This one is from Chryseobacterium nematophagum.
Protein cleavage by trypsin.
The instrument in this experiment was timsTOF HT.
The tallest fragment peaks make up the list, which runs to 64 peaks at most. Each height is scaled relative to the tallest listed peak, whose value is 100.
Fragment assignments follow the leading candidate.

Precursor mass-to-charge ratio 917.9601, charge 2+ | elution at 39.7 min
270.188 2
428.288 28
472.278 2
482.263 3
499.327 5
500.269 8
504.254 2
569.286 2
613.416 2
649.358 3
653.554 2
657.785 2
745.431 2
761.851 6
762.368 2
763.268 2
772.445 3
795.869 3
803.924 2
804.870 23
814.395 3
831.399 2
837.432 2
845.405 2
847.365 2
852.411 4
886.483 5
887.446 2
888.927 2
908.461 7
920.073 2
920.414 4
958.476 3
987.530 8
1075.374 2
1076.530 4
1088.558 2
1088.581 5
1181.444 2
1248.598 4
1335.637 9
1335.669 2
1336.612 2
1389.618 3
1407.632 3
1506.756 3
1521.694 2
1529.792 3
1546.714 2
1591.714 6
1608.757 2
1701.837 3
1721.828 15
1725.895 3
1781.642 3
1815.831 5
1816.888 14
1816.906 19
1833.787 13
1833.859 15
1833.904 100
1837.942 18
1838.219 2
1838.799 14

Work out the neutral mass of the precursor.
1833.906 Da, which is the difference m/z − 1.00728 multiplied by 2.

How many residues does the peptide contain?
Peptide length = 17 residues.

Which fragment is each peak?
{"y4+": 428.288, "y15++": 804.870, "y16+": 1721.828, "y12+": 1335.637, "b5+": 500.269, "y9+": 987.530, "y15-NH3+": 1591.714, "y5+": 499.327, "y8+": 886.483, "y10+": 1088.581, "y16-H2O++": 852.411, "y11+": 1248.598, "y7+": 772.445, "b13-H2O+": 1389.618, "b13+": 1407.632, "y15-H2O++": 795.869, "b5-H2O+": 482.263, "b6-H2O+": 569.286, "y15+": 1608.757, "b12+": 1336.612, "a5+": 472.278, "y14+": 1521.694}

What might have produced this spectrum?
ILSN[+0.9840]ASC[+57.0215]TTNC[+57.0215]LAPLAK - 95%